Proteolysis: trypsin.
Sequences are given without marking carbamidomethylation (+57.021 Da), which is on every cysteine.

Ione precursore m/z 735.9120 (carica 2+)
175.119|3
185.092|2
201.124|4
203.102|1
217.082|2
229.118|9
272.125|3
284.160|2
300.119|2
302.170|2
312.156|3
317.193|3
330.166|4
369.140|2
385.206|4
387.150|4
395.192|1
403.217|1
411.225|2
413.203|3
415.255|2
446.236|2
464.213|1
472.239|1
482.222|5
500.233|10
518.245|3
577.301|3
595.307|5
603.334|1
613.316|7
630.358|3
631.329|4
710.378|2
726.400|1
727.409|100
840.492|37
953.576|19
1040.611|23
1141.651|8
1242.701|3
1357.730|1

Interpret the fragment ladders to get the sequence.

In neutral form, the 2+ precursor at m/z 735.9120 has a mass of 1469.809 Da.

y series, read from the C-terminus, starting from water plus a proton (19.018):
y1 175.119: +156.101 = R
y3 317.193: +142.074 = a gap consistent with A + A
y4 446.236: +129.043 = E
y6 630.358: +184.122 = perhaps A + L/I (order unknown)
y7 727.409: +97.051 = P
y8 840.492: +113.083 = L/I
y9 953.576: +113.084 = L/I
y10 1040.611: +87.035 = S
y11 1141.651: +101.040 = T
y12 1242.701: +101.050 = T
y13 1357.730: +115.029 = D
Subtract the last y ion from the whole peptide (MH+): 113.09 = L/I

b series, N-terminal end first, starting from the mass of a proton (1.007):
b2 229.118: +228.111 = perhaps D + L/I, or E + V, or M + P (order unknown)
b3 330.166: +101.048 = T
b5 518.245: +188.079 = perhaps G + M, or S + T (order unknown)
b6 631.329: +113.084 = L/I

Partial sequence: LDTTSLLP(184.122 Da)E(142.074 Da)R. Read L as L or I.

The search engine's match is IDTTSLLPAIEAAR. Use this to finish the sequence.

184.122 = AI (calculated 184.121)
142.074 = AA (calculated 142.074)
Peptide mass: 1469.809 Da (calculated).

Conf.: 99%
Matched peaks:
727.409  y7
840.492  y8
1040.611  y10
953.576  y9
500.233  b5-H2O
229.118  b2
1141.651  y11
613.316  b6-H2O
201.124  a2
385.206  int AIEA
330.166  b3
631.329  b6
1242.701  y12
413.203  b4-H2O
317.193  y3
518.245  b5
272.125  int EAA
630.358  y6
175.119  y1
312.156  b3-H2O
446.236  y4
217.082  int DT
710.378  y7-NH3
185.092  int TT-H2O
415.255  int TSLL
302.170  a3
411.225  int PAIE
203.102  int TT
726.400  b7-H2O
1357.730  y13
403.217  int TTSL
603.334  a6